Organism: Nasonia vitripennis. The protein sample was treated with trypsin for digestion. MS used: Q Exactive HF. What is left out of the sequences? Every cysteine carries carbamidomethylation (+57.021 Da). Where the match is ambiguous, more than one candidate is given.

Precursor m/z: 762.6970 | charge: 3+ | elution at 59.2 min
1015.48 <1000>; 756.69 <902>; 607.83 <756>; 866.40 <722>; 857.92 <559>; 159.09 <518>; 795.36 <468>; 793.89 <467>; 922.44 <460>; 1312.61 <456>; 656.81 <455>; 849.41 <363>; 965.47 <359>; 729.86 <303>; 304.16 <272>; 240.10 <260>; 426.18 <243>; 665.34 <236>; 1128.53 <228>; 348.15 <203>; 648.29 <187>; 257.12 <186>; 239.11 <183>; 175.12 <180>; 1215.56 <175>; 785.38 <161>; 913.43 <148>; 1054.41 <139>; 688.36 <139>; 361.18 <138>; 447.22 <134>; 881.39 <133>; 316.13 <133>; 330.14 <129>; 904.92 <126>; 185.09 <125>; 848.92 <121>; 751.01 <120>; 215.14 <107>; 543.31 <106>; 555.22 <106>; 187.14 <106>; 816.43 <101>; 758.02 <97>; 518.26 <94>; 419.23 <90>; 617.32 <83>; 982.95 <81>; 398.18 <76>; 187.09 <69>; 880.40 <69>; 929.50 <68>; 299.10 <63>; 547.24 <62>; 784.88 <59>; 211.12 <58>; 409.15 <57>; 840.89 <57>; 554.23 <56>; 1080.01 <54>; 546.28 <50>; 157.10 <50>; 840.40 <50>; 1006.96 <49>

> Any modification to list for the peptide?
No, none to report.

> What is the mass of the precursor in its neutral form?
Applying (m/z − 1.00728) × 3 yields 2285.069 Da.

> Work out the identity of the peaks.
175.12 y(1) +R, 304.16 y(2) +E, 546.28 y(4) +IE, 617.32 y(5) +A, 688.36 y(6) +A, 929.50 y(8) +IQ, 543.31 y(9)++ +R, 607.83 y(10)++ +E, 665.34 y(11)++ +D, 729.86 y(12)++ +E, 793.89 y(13)++ +Q, 857.92 y(14)++ +Q, 922.44 y(15)++ +E, 1015.48 y(16)++ +W, 257.12 b(2) +QQ, 784.88 y(13)-H2O++, 785.38 y(13)-NH3++, 848.92 y(14)-H2O++, 849.41 y(14)-NH3++, 913.43 y(15)-H2O++, 1006.96 y(16)-NH3++, 239.11 b(2)-H2O, 240.10 b(2)-NH3, 426.18 b(3)-NH3, 554.23 b(4)-H2O, 555.22 b(4)-NH3, 1054.41 b(8)-H2O, 982.95 b(16)-H2O++, 756.69 precursor-H2O+++, 316.13 WE internal, 159.09 Imm-W

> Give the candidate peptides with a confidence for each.
QQWEQQEDERIQAAIEER
Probability correct: 99%

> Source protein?
Eukaryotic translation initiation factor 3 subunit A (100116055, A0A7M7GFH7), residues 723 to 740.

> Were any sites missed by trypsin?
The enzyme failed to cut after R10, giving a count of 1.

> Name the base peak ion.
Assignment for m/z 1015.48: y(16)++, i.e. the last 16 residues (WEQQEDERIQAAIEER), charge 2+.

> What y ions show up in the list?
y1, y2, y4, y5, y6, y8, y9, y10, y11, y12, y13, y14, y15 and y16.